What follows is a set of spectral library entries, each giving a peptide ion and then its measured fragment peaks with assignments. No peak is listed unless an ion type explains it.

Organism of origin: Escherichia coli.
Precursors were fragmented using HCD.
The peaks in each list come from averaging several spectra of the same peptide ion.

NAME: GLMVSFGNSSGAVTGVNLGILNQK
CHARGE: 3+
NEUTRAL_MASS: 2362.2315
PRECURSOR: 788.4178
       ProductMz    intensity (%)       annotation
==================================================
         101.071                8       immonium Q
         104.053               53       immonium M
         120.081               25       immonium F
         129.102               22           y1-H2O
         130.086                7           y1-NH3
         143.118               26               a2
         147.113               14               y1
         157.097                7      internal GV
         173.128                5   internal VT-CO
         183.113                7  internal VT-H2O
         187.107                5      internal VS
         201.123               14      internal VT
         214.118                7      internal VN
         243.109               10      internal NQ
         257.160               10           y2-H2O
         271.141                9     internal GVN
         275.170               17               y2
         285.155               11     internal NLG
         302.153               71               b3
         372.187               26           y3-NH3
         373.229                9               a4
         389.216               56               y3
         401.222               16               b4
         488.255                8               b5
         502.298               56               y4
         615.382               17               y5
         672.403              100               y6
         785.489               29               y7
         899.530               54               y8
         998.602               12               y9
        1055.622               36              y10
        1090.502                6          b12-H2O
        1091.490                7          b12-NH3
        1108.504                8              b12
        1139.639                8          y11-NH3
        1156.668               41              y11
        1255.734                9              y12
How sure: 99%

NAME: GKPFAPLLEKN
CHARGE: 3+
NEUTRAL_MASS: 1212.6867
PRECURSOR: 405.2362
       ProductMz    intensity (%)       annotation
==================================================
          84.045                6   immonium E-H2O
          84.081               41   immonium K-NH3
          86.097              100     immonium L/I
          87.056                4       immonium N
         102.055                5       immonium E
         120.081               29       immonium F
         133.061                9               y1
         169.097                6           b2-NH3
         183.149               23   internal PL-CO
         186.124               14               b2
         199.180                5   internal LL-CO
         211.144               15      internal PL
         215.139                6   internal LE-CO
         217.133               25   internal PF-CO
         227.175                5      internal LL
         240.134               36  internal EK-H2O
         243.133                5      internal LE
         244.129                6           y2-NH3
         245.128               26      internal PF
         258.144                7      internal EK
         261.155               35               y2
         299.671                9            b6^2+
         324.228                5     internal PLL
         357.213               10            y6^2+
         371.229                4     internal LEK
         372.188                9           y3-H2O
         373.185                4       y3-H2O M+1
         390.198               15               y3
         413.218                7           b4-NH3
         430.245                6               b4
         444.261                4    internal KPFA
         453.270                5    internal PLLE
         484.254               12           b5-NH3
         486.256                4           y4-NH3
         501.282               33               b5
         503.282               26               y4
         598.337                5               b6
         616.366               10               y5
         711.419                5               b7
         713.419                7               y6
How sure: 98%

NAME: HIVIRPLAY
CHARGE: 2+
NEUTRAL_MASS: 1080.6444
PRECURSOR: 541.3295
       ProductMz    intensity (%)       annotation
==================================================
         110.072              100       immonium H
         112.087                4   immonium R-NH3
         136.076               30       immonium Y
         157.134                4   internal LA-CO
         182.081                5               y1
         183.149                6   internal PL-CO
         185.128                4      internal LA
         211.144                5      internal PL
         223.155               91               a2
         251.150               39               b2
         282.181                4     internal PLA
         332.208                9           b3-H2O
         350.219                6               b3
         369.261                9     internal VIR
         463.254                6               y4
         482.345                3    internal IVIR
         619.355                4               y5
         732.442               13               y6
         831.509               85               y7
         944.593               36               y8
How sure: 99%

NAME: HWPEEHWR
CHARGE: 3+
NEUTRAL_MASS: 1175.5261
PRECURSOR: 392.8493
       ProductMz    intensity (%)       annotation
==================================================
          84.045                7   immonium E-H2O
         102.055               13       immonium E
         110.072              100       immonium H
         112.087                2   immonium R-NH3
         158.093                2           y1-NH3
         159.092               22       immonium W
         175.119               18               y1
         199.108                5   internal PE-CO
         227.103                4      internal PE
         249.098                3  internal EH-H2O
         249.633                9            y3^2+
         267.110                2      internal EH
         285.135                2            y6^3+
         296.151               22               a2
         305.148                4        y4-H2O^2+
         324.146               24               b2
         344.172                3           y2-NH3
         356.146                2     internal PEE
         361.199               23               y2
         369.670                2        y5-H2O^2+
         427.202               11            y6^2+
         498.258               12               y3
         511.728                7        y7-NH3^2+
         550.241                2               b4
         609.290                2           y4-H2O
         627.300               10               y4
         738.333                2           y5-H2O
         756.343               10               y5
         853.396                7               y6
How sure: 99%

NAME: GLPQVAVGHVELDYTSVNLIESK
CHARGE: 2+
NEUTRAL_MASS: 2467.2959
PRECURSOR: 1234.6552
       ProductMz    intensity (%)       annotation
==================================================
         110.072               28       immonium H
         129.102               76           y1-H2O
         136.076               48       immonium Y
         143.118               45               a2
         147.113               48               y1
         234.145               86               y2
         325.188              100     internal PQV
         345.177               78           y3-H2O
         363.190               61               y3
         365.197               22    internal AVGH
         396.227               97               b4
         423.201               35    internal GHVE
         467.300               19               a5
         476.271               42               y4
         495.292               80               b5
         538.336               25               a6
         552.315               18  internal PQVAVG
         566.328               29               b6
         589.355               18               y5
         703.401               32               y6
         731.372               29       b14-NH3^2+
         739.874               25           b14^2+
         859.474               24               b9
        1087.592               31              b11
How sure: 99%

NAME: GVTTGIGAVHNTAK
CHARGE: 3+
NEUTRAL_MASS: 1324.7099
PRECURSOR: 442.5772
       ProductMz    intensity (%)       annotation
==================================================
         110.072               25       immonium H
         129.102              100               a2
         130.086               22           y1-NH3
         147.113               12               y1
         157.097               23               b2
         200.139                2           y2-H2O
         201.123                3           y2-NH3
         218.150                3               y2
         240.134                3           b3-H2O
         242.113               14 internal TTG-H2O
         258.145                3               b3
         260.124                5     internal TTG
         285.653                2            y5^2+
         365.194                2    internal GAVH
         399.216                5            y8^2+
         433.240                8               y4
         484.270                3           y10^2+
         552.290                2           y5-H2O
         570.299               13               y5
         669.368                5               y6
         740.405                3               y7
         797.426               26               y8
         910.510                2               y9
         967.531                6              y10
How sure: 99%